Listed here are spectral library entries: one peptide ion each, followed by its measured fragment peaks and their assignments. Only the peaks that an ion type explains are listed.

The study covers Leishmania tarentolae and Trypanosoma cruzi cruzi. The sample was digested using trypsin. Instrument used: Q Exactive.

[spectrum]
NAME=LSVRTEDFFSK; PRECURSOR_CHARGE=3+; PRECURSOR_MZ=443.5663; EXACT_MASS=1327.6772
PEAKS
mz 120.0807 | intensity 50 | annotation immonium F
mz 129.1024 | intensity 22 | annotation y1-H2O
mz 130.0862 | intensity 13 | annotation y1-NH3
mz 147.1128 | intensity 23 | annotation y1
mz 173.1287 | intensity 6 | annotation a2
mz 201.1232 | intensity 7 | annotation b2
mz 216.1348 | intensity 8 | annotation y2-H2O
mz 234.1442 | intensity 36 | annotation y2
mz 381.2108 | intensity 7 | annotation y3
mz 528.2784 | intensity 9 | annotation y4
mz 564.7874 | intensity 25 | annotation y9(2+)
mz 608.3033 | intensity 100 | annotation y10(2+)
Match confidence: confident, 99%